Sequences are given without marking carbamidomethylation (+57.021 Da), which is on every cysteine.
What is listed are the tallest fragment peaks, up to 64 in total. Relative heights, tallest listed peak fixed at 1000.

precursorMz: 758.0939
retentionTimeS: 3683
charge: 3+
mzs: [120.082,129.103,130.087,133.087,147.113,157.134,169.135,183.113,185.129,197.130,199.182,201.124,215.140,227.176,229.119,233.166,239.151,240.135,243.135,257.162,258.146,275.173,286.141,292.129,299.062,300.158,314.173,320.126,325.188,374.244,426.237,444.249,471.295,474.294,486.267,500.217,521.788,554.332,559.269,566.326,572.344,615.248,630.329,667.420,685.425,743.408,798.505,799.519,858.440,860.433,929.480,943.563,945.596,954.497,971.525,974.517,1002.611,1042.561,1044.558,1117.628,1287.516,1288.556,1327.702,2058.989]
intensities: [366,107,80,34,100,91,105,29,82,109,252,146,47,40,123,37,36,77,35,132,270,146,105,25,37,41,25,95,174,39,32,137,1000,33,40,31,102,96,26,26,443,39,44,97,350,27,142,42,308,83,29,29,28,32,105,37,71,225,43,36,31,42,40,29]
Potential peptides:
- LLQQM(ox)IDIAIDGFLLTPVQK | 0.99
Theoretical neutral mass: 2271.2548 Da | Mass error: +2.2 ppm | Matched intensity: 83% | Bonds covered: 16 of 19 | Order not fixed by the main ion series: Q3-M5
Annotated peaks: imm. F at 120.08; y1-H2O at 129.10; y1-NH3 at 130.09; y1 at 147.11; IA-CO internal at 157.13; PV-CO internal at 169.14; IA internal at 185.13; PV internal at 197.13; a2 at 199.18; ID-CO internal at 201.12; LT internal at 215.14; b2 at 227.18; ID internal at 229.12; y2-H2O at 257.16; y2-NH3 at 258.15; y2 at 275.17; IDG internal at 286.14; DIA internal at 300.16; DGF internal at 320.13; PVQ internal at 325.19; y3 at 374.24; TPVQ internal at 426.24; y4 at 471.30; y5-H2O at 554.33; y5 at 572.34; b5 at 630.33; y6-H2O at 667.42; y6 at 685.43; b6 at 743.41; y7 at 798.51; b7 at 858.44; b8-NH3 at 954.50; b8 at 971.53; y9 at 1002.61; b9 at 1042.56; y10 at 1117.63; b12 at 1327.70

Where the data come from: The sample was sourced from Homo sapiens. Proteolysis was carried out with trypsin. Fragmented using HCD.